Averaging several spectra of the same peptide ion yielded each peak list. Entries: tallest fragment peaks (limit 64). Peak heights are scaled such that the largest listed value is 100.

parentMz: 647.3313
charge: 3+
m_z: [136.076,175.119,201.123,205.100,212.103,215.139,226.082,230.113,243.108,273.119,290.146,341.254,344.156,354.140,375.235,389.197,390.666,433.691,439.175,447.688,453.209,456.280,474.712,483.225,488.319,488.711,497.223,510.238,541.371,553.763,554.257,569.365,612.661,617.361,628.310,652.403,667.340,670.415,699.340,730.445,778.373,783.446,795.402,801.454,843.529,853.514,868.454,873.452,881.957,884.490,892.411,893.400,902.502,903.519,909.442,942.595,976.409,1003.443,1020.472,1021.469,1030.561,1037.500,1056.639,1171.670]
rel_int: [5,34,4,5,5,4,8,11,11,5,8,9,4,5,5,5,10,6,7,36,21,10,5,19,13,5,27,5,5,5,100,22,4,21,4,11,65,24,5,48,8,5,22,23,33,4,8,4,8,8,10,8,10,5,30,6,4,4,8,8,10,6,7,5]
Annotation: 175.119 (y_1) | 290.146 (y_2) | 453.209 (y_3) | 554.257 (y_4) | 667.340 (y_5) | 795.402 (y_6) | 909.442 (y_7) | 341.254 (b_3) | 456.280 (b_4) | 569.365 (b_5) | 670.415 (b_6) | 801.454 (b_7) | 902.502 (b_8) | 273.119 (y_2-NH3) | 778.373 (y_6-NH3) | 389.197 (y_6-H2O²⁺) | 892.411 (y_7-NH3) | 1020.472 (y_8-H2O) | 652.403 (b_6-H2O) | 783.446 (b_7-H2O) | 884.490 (b_8-H2O) | 541.371 (a_5) | 215.139 (int IT) | 243.108 (int NQ) | 136.076 (immonium Y) | 893.400 (y_7-NH3 M+1) | 903.519 (b_8 M+1) | 1021.469 (y_8-H2O M+1)
Proposed peptides:
1. KLVDITMTQ(deam)NQITYDR (90%)
2. KLVDITMTQN(deam)QITYDR (10%)
These differ only in where the modification sits.
Modifications: deamidation on Q9; Elemental formula: C83H138N22O29S; Theoretical neutral mass: 1938.9721 Da; Cleavages seen: 13 of 15; Protein's organism: Escherichia coli

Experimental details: Source organism: Escherichia coli. How were the ions fragmented? By HCD.